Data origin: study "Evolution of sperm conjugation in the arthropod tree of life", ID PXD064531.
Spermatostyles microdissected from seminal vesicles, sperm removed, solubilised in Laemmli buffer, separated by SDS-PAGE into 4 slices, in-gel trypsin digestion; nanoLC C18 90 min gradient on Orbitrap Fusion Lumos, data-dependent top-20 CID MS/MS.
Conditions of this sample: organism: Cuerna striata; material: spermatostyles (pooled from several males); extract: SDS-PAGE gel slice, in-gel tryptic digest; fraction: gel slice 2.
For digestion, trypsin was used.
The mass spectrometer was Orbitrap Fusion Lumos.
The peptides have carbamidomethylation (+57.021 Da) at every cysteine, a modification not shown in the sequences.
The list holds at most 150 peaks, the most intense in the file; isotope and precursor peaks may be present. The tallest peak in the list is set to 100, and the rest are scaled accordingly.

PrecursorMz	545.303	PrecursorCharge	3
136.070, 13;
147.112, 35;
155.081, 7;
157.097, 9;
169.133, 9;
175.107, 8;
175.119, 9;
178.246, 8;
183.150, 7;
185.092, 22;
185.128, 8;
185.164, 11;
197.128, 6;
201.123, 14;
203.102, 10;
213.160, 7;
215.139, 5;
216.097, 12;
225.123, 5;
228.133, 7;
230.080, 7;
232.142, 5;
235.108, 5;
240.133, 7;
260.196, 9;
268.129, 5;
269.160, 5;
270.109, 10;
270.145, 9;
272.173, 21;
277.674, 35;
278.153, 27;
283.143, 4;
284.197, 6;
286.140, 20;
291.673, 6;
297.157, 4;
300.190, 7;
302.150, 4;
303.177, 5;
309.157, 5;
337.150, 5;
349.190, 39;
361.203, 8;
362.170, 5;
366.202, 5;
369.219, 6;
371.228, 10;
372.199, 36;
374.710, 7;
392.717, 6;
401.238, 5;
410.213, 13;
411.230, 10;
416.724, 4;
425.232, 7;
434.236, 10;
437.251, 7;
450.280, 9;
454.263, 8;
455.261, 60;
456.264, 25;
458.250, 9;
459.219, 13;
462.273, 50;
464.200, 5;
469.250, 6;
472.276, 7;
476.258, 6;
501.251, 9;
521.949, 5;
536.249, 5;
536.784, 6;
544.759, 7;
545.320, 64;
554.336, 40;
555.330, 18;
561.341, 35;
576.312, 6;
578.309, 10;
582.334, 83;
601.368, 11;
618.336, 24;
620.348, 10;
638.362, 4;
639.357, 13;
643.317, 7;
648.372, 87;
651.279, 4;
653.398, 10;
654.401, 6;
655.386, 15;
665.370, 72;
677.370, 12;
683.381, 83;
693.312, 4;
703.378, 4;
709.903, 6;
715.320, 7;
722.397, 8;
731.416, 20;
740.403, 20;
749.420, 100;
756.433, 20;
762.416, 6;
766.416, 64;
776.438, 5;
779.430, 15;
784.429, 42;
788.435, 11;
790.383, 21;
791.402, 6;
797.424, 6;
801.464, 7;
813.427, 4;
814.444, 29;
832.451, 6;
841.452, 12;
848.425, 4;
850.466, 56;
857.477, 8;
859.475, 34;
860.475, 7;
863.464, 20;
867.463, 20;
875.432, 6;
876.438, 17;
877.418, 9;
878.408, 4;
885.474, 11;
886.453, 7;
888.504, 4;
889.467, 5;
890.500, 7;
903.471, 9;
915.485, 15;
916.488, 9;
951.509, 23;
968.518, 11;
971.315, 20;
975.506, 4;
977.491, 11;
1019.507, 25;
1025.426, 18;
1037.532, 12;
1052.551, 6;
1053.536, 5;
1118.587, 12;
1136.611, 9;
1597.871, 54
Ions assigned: 147.112 [y1 +K], 278.153 [y2 +M], 349.190 [y3 +A], 462.273 [y4 +L], 561.341 [y5 +V], 648.372 [y6 +S], 749.420 [y7 +T], 850.466 [y8 +T], 951.509 [y9 +T], 476.258 [y9^2], 709.903 [y13^2], 216.097 [b2 +SQ], 372.199 [b3 +R], 469.250 [b4 +P], 582.334 [b5 +I], 291.673 [b5^2], 683.381 [b6 +T], 784.429 [b7 +T], 392.717 [b7^2], 885.474 [b8 +T], 731.416 [y7-H2O], 832.451 [y8-H2O], 665.370 [b6-H2O], 766.416 [b7-H2O], 867.463 [b8-H2O], 434.236 [b8-H2O^2], 968.518 [b9-H2O], 554.336 [a5], 655.386 [a6], 756.433 [a7], 857.477 [a8], 175.107 [internal TT-CO], 185.092 [internal TT-H2O], 185.128 [internal LA], 185.164 [internal VL-CO], 197.128 [internal IT-H2O], 203.102 [internal TT], 213.160 [internal VL], 215.139 [internal IT], 284.197 [internal VLA], 300.190 [internal SVL], 371.228 [internal SVLA], 401.238 [internal TSVL]
First choice: SQRPITTTTSVLAMK
How sure: 99%
Next best: nothing close
PTMs: none; Formula: C69H124N20O23S; Bond coverage: 13 of 14; Source protein: Proteasome subunit beta (g.25337, A0A1B6GG72); Neutral mass: 1632.887 Da